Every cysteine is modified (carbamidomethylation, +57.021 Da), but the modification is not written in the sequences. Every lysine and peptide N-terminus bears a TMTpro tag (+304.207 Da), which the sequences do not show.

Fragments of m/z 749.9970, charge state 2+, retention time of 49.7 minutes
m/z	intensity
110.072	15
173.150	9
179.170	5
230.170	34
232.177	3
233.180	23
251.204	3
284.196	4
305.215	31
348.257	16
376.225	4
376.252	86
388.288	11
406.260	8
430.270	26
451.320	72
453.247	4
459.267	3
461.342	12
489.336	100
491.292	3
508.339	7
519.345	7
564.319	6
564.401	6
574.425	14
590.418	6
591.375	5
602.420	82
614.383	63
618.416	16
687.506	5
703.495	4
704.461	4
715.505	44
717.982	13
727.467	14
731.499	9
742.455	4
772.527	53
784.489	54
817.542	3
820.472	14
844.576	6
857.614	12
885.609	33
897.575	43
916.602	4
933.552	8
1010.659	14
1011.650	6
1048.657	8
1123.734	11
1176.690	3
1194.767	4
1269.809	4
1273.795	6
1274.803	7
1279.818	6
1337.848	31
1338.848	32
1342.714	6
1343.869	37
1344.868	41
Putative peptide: ALILGIYK
Match probability: 0.99
Close rivals: nothing close
Chemical formula: C60[13C]14H125N11[15N]4O16
Mass error: +1.0 ppm
Intensity explained: 62%
Bonds covered: 7 of 7
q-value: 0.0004
Order not shown by the fragments: none
Peak identities: int(ILG) at 284.196 | tag ion at 305.215 | a1 at 348.257 | b1 at 376.252 | y1 at 451.320 | a2 at 461.342 | b2 at 489.336 | a3 at 574.425 | b3 at 602.420 | y2 at 614.383 | a4 at 687.506 | b4 at 715.505 | y3 at 727.467 | b5 at 772.527 | y4 at 784.489 | a6 at 857.614 | b6 at 885.609 | y5 at 897.575 | y6 at 1010.659 | y7 at 1123.734

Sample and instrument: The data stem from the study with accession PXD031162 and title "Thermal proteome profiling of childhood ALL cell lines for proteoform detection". Source species: Homo sapiens. Sample conditions: material: cells; health: childhood B cell precursor acute lymphoblastic leukemia; extract: soluble protein after heat treatment; fraction: 56. The peptides result from digestion with trypsin. Measured on Q Exactive HF (HCD).